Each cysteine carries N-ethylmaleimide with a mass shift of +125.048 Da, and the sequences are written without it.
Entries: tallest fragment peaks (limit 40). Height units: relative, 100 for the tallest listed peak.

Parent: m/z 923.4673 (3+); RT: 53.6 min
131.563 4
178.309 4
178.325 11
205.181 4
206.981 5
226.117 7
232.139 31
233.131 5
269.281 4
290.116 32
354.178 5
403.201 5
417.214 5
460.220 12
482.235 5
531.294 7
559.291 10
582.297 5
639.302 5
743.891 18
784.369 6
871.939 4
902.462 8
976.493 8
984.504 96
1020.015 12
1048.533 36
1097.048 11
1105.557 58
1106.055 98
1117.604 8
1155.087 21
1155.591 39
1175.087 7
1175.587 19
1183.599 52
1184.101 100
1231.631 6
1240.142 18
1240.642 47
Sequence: AAM(ox)LGVNGAPQQQPQVATGVSFRPDGR (0.90)
Formula: C117H190N38O38S
Calculated monoisotopic mass: 2767.3824 Da
Error: -0.8 ppm
Cleavages seen: 10 of 26
Source protein: Transcription elongation factor SPT5 (FGENESH: predicted gene_1.697, A0A0K3CCG1)
Location: 757-783
Protein's organism: Rhodotorula toruloides
Ion assignments:
232.139	y2 +GR
743.891	y14++
871.939	y16++ +QQ
984.504	y18++ +PQ
1020.015	y19++ +A
1048.533	y20++ +G
1105.557	y21++ +N
1155.087	y22++ +V
1183.599	y23++ +G
1240.142	y24++ +L
290.116	b3 +AAM(ox)
403.201	b4 +L
460.220	b5 +G
559.291	b6 +V
1097.048	y21-NH3++
1175.087	y23-NH3++
1231.631	y24-NH3++
226.117	b3-CH4SO
784.369	b9-NH3
531.294	a6
354.178	internal PQQ
417.214	internal M(ox)LGV
482.235	internal PQQQ
1106.055	y21++ iso1
1155.591	y22++ iso1
1175.587	y23-NH3++ iso1
1184.101	y23++ iso1
1240.642	y24++ iso1

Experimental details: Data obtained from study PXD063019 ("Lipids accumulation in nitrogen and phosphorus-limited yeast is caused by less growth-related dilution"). The study covers Yarrowia lipolytica and Rhodotorula toruloides. The sample: strain: IFO0880; material: cells; method: label-free data-dependent acquisition, Orbitrap Fusion Lumos. The protease here was trypsin. MS/MS fragmentation: HCD.